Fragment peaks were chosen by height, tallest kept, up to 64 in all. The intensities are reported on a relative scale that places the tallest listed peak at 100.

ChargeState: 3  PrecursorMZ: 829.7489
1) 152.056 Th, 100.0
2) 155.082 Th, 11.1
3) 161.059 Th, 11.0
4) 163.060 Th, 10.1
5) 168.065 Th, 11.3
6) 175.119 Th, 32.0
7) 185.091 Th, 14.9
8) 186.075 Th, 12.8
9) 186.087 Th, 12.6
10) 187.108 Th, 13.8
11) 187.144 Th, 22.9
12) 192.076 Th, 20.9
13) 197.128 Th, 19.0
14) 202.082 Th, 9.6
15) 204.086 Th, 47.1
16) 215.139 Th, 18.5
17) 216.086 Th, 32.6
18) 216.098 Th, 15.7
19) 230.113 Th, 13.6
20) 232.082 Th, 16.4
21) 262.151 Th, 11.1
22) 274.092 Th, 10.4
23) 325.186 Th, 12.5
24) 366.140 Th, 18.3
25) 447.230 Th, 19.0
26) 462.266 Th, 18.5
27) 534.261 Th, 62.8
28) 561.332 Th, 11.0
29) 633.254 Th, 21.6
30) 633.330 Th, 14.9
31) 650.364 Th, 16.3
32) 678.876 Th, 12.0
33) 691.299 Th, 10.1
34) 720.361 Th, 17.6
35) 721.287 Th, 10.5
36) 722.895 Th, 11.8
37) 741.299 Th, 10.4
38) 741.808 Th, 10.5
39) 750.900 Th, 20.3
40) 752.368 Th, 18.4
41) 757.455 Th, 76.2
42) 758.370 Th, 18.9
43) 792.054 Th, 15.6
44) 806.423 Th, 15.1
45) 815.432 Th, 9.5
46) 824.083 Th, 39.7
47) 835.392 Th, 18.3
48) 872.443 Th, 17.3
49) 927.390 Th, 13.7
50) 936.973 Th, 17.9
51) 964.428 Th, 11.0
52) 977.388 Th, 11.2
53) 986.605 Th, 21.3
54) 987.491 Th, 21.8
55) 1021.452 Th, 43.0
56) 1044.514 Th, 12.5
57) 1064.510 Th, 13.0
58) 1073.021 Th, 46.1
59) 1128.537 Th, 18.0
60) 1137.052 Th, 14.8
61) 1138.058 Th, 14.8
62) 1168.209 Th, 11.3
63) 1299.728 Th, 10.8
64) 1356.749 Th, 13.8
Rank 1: ITQGNTEDQGSGPSETKPVVSISR - 0.99
Modified residues: none
Calculated mass: 2486.2249 Da
Explained intensity: 48%
Backbone bonds with an ion: 16 of 23
Neutral mass: 2486.225 Da
Residues whose order the peaks leave open: D8-Q9, G10-S11, P13-E15, T16-K17, P18-V19, S21-I22
Marked peaks: 757.46 y7, 1073.02 y21^2, 175.12 y1, 187.14 a2, 987.49 y19^2, 986.61 y9, 750.90 y15^2, 197.13 b2-18, 758.37 y22^3, 462.27 y4, 215.14 b2, 1128.54 y22-17^2, 936.97 y18^2, 872.44 y17^2, 650.36 y12^2, 216.10 int. NT, 792.05 y23^3, 806.42 y16-17^2, 185.09 int. PS, 1137.05 y22^2, 1356.75 y13, 187.11 int. VS, 230.11 int. TQ, 1064.51 y21-17^2, 186.09 int. QG, 1044.51 y20^2, 325.19 b3-18, 678.88 y13^2, 155.08 int. GP, 262.15 y2, 561.33 y5, 1299.73 y12, 202.08 int. GSG

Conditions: Proteins digested either in solution (ISD) or by protein aggregation capture (PAC); optional plasma pretreatments coded SMSC and RPR; LC-MS/MS proteomics. Protein digestion was performed with trypsin. Tandem mass spectra were obtained by HCD.